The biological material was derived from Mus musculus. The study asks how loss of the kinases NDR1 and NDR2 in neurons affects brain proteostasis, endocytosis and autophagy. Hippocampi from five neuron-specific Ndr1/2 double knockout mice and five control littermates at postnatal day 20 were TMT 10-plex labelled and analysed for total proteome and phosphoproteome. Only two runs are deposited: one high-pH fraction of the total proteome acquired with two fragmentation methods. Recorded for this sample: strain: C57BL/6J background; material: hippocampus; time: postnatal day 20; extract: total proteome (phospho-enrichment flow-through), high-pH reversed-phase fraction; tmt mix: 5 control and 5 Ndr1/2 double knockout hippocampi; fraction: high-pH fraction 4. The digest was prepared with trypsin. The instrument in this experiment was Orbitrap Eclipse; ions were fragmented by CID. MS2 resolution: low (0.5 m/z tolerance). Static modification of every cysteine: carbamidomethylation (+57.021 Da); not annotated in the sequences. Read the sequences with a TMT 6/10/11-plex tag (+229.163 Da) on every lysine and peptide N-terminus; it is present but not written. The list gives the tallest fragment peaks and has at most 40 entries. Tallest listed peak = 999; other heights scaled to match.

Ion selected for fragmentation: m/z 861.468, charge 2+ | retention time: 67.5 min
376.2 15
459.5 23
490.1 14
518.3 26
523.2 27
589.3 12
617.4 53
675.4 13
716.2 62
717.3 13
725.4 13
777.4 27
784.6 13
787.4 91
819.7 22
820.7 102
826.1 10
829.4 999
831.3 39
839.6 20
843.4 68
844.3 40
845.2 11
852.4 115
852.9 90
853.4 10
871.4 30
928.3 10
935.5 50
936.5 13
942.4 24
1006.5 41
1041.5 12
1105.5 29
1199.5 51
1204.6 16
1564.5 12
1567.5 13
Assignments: 376.2 [y(1)]; 523.2 [y(2)]; 935.5 [y(6)]; 1006.5 [y(7)]; 1105.5 [y(8)]; 518.3 [b(3)]; 617.4 [b(4)]; 716.2 [b(5)]; 787.4 [b(6)]; 1199.5 [b(10)]; 852.4 [precursor-H2O^2]; 717.3 [b(5) 13C]; 936.5 [y(6) 13C]
Peptide call: CGAVVAPISDM[Oxidation]K [99%]
Modifications: oxidation on M11 | Formula: C68[13C]8H130N16[15N]2O22S2 | Intensity explained: 26% | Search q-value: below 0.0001 | From protein: Inactive dipeptidyl peptidase 10 (Dpp10, Q6NXK7) | Measured neutral mass: 1720.921 Da | Order not fixed by the main ion series: C1-A3, P7-D10